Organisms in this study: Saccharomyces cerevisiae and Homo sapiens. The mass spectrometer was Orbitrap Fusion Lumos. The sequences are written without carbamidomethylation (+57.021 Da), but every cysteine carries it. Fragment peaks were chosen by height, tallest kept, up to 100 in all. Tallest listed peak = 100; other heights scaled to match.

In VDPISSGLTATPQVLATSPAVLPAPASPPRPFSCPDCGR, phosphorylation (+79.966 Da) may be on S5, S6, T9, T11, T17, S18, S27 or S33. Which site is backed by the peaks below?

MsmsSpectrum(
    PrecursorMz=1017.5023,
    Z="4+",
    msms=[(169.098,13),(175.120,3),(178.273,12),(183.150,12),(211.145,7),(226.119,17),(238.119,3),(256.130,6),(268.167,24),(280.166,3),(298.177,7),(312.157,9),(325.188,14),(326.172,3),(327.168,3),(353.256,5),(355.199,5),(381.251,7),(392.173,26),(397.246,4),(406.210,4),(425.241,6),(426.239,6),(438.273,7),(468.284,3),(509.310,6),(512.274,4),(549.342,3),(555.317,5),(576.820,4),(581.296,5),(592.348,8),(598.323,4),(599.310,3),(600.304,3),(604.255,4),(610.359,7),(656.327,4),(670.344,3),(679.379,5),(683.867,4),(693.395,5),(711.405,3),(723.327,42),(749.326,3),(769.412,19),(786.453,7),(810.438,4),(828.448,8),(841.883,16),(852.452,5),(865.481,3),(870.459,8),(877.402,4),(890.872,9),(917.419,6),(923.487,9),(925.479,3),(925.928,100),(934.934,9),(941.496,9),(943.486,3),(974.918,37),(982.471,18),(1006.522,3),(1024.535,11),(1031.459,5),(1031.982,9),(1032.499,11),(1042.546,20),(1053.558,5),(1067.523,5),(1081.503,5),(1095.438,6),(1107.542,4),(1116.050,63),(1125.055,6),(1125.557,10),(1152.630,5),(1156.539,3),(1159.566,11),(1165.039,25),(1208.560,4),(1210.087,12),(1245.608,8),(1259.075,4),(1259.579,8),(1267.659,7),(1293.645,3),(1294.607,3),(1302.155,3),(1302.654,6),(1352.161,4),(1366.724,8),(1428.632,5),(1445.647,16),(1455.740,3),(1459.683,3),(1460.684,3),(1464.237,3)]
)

Ion evidence (y12++ at 723.327, y9 at 1095.438 and y12 at 1445.647) fits S27, not S33. The observation of y15++ at 890.872, y17++ at 974.918 and y21++ at 1165.039 is consistent with S27 and inconsistent with S18. It is S27, and not T17, that fits y15++ at 890.872, y17++ at 974.918 and y21++ at 1165.039. The site is S27: VDPISSGLTATPQVLATSPAVLPAPAS[+79.9663]PPRPFSCPDCGR.

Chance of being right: 99%
Peak annotations:
169.098 PA internal
175.120 y1
183.150 PI-CO internal
211.145 PI internal
226.119 PQ internal
238.119 SPA-H2O internal
256.130 SPA internal
268.167 PAV internal
280.166 PIS-H2O internal
298.177 PIS internal
312.157 b3
325.188 PQV internal
326.172 DPI internal
327.168 TPQ internal
355.199 SPAV internal
381.251 PAVL internal
392.173 y3
397.246 a4
425.241 b4
426.239 TPQV internal
438.273 PQVL internal
509.310 PQVLA internal
512.274 b5
549.342 PAVLPA internal
555.317 PISSGL internal
581.296 b6-H2O
599.310 b6
604.255 y5
610.359 PQVLAT internal
656.327 b7
723.327 y12++
769.412 b8
841.883 y15-H3PO4++
852.452 b9-H2O
870.459 b9
877.402 y16-H3PO4++
890.872 y15++
923.487 b10-H2O
925.928 y17-H3PO4++
941.496 b10
974.918 y17++
982.471 y18-H3PO4++
1024.535 b11-H2O
1031.459 y18++
1042.546 b11
1067.523 y20-H3PO4++
1095.438 y9
1116.050 y21-H3PO4++
1159.566 y22-H3PO4++
1165.039 y21++
1208.560 y22++
1210.087 y23-H3PO4++
1245.608 y24-H3PO4++
1259.075 y23++
1259.579 y23++ isotope
1267.659 b13
1294.607 y24++
1302.155 y25-H3PO4++
1302.654 y25-H3PO4++ isotope
1366.724 b14
1428.632 y12-NH3
1445.647 y12
1464.237 y28-H3PO4++